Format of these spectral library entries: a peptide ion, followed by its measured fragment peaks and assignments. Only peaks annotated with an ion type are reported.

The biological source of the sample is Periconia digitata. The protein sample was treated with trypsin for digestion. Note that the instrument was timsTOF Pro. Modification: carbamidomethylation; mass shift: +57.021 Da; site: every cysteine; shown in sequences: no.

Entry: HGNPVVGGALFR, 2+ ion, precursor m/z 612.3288
401.2310 6 y8-NH3²⁺
505.2540 10 b5
620.3550 9 y6
719.4080 36 y7
902.4820 8 b10
915.5380 100 y9
1029.5840 31 y10
1086.6121 27 y11
Confidence: 0.99

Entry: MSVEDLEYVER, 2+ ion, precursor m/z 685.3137
300.1320 13 b3-H2O
318.1430 4 b3
403.2230 14 y3
526.7510 6 y8²⁺
562.2200 42 b5
566.2910 26 y4
676.3100 5 precursor-H2O²⁺
677.3150 25 y5-H2O
695.3270 64 y5
786.3310 4 b7-H2O
808.4180 43 y6
923.4380 76 y7
1035.4760 10 y8-NH3
1052.4860 100 y8
1151.5540 62 y9
1220.5710 4 y10-H2O
1238.5890 20 y10
1369.6310 40 precursor
Confidence: 0.99

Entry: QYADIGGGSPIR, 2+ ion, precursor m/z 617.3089
264.1320 3 a2
346.1360 5 b3-NH3
378.7160 3 y8²⁺
385.2550 5 y3
460.1750 3 b4-H2O
461.1620 5 b4-NH3
478.1900 3 b4
529.3040 7 y5
574.2480 3 b5-NH3
586.3300 10 y6
631.2610 7 b6-NH3
643.3480 100 y7
756.4330 19 y8
831.3650 2 b9-H2O
871.4560 16 y9
942.4960 22 y10
1105.5570 5 y11
1233.6140 56 precursor
Confidence: 0.99

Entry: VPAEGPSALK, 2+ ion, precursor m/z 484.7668
379.1990 2 b4-H2O
426.7260 2 y9-NH3²⁺
572.3350 12 y6
683.3610 5 y7-H2O
701.3770 25 y7
709.3480 4 b8
772.4120 52 y8
869.4640 100 y9
968.5280 27 precursor
Confidence: 0.99

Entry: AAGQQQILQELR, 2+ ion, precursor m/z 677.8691
328.1600 6 b4
417.2390 12 y3
456.2220 6 b5
505.7890 10 y8-NH3²⁺
545.3010 39 y4
567.2470 5 b6-NH3
578.3260 15 y9²⁺
584.2760 10 b6
658.3830 80 y5
697.3570 17 b7
771.4640 51 y6
882.4950 10 y7-NH3
899.5230 83 y7
938.5080 5 b9
1027.5840 58 y8
1067.5420 5 b10
1195.6370 16 y10-NH3
1212.6689 4 y10
1283.6840 10 y11
1354.7350 100 precursor
Confidence: 0.99